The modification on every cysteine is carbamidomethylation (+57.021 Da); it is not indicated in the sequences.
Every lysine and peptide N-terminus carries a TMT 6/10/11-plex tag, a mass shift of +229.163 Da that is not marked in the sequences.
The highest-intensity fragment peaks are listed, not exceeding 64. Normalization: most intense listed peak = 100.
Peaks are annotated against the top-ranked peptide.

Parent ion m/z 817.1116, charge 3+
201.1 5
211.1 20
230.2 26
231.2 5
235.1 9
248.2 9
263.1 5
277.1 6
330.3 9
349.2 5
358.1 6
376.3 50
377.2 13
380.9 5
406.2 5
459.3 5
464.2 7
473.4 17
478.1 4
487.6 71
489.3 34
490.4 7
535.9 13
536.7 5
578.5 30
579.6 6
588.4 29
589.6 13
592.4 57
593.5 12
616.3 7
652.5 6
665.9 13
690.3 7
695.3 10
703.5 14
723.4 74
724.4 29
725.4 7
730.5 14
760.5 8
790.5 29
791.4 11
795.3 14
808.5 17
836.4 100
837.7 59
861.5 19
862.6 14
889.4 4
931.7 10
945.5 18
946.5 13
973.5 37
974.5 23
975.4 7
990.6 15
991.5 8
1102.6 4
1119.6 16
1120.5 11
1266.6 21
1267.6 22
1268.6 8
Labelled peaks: 376.3 -> y1, 489.3 -> y2, 588.4 -> y3, 703.5 -> y4, 790.5 -> y5, 861.5 -> y6, 990.6 -> y7, 1119.6 -> y8, 1266.6 -> y9, 690.3 -> y10^2, 464.2 -> b2, 723.4 -> b4, 836.4 -> b5, 973.5 -> b6, 487.6 -> b6^2, 535.9 -> b7^2, 592.4 -> b8^2, 665.9 -> b9^2, 730.5 -> b10^2, 795.3 -> b11^2, 931.7 -> b14^2, 1102.6 -> y8-17, 349.2 -> a1, 808.5 -> a5, 945.5 -> a6, 490.4 -> y2 iso1, 589.6 -> y3 iso1, 724.4 -> b4 iso1, 791.4 -> y5 iso1, 974.5 -> b6 iso1, 991.5 -> y7 iso1, 1120.5 -> y8 iso1
Putative peptide: FSQMLHPIFEEASDVIK, probability 99%
Elemental formula: C107[13C]8H179N23[15N]2O31S
Theoretical neutral mass: 2448.3129 Da
Matched intensity: 68%
Taxon: Mus musculus
Observed mass: 2448.313 Da

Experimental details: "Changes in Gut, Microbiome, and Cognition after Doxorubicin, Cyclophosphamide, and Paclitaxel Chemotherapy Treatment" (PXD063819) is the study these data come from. Species of origin: Mus musculus. Digestion was done with trypsin. Mass spectrometer: Orbitrap Eclipse. Fragment m/z values are accurate only to about 0.5.